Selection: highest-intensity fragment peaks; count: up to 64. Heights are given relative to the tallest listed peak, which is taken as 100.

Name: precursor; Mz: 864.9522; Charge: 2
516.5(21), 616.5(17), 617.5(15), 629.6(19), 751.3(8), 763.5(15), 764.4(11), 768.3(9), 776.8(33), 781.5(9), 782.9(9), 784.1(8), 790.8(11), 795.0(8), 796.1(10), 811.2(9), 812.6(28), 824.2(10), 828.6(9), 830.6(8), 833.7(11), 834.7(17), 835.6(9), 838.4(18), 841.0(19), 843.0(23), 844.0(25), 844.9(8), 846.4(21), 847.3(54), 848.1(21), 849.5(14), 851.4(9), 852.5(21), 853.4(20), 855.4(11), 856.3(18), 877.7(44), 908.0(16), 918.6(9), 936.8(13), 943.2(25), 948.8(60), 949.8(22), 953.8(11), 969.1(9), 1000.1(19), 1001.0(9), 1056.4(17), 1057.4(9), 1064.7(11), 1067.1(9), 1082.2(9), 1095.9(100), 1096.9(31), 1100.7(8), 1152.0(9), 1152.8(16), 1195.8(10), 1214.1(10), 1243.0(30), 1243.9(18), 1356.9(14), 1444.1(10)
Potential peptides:
* EGVSNFFATFIEVLR 0.99
Modified residues: none | Molecular formula: C81H121N19O23 | Error: +0.9 ppm | Explained intensity: 43% | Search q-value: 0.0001 | Order not fixed by the main ion series: E1-S4, E12-R15
Annotated peaks: 516.5 is y(4), 629.6 is y(5), 776.8 is y(6), 877.7 is y(7), 948.8 is y(8), 1095.9 is y(9), 1243.0 is y(10), 1356.9 is y(11), 781.5 is b(7), 852.5 is b(8), 1100.7 is b(10), 616.5 is b(6)-H2O, 763.5 is b(7)-H2O, 1195.8 is b(11)-H2O, 856.3 is prec-H2O++, 949.8 is y(8) 13C, 1096.9 is y(9) 13C, 1243.9 is y(10) 13C

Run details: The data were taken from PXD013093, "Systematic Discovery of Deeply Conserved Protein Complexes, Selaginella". In terms of species, the sample is from Selaginella moellendorffii. Sample details: run type: fraction series; material: green tissue; extract: native protein extract, size exclusion chromatography; fraction: SEC fraction 20. Proteolysis: trypsin. For these measurements the instrument was Orbitrap Fusion Lumos. The fragment scans are low resolution (about ±0.5 m/z).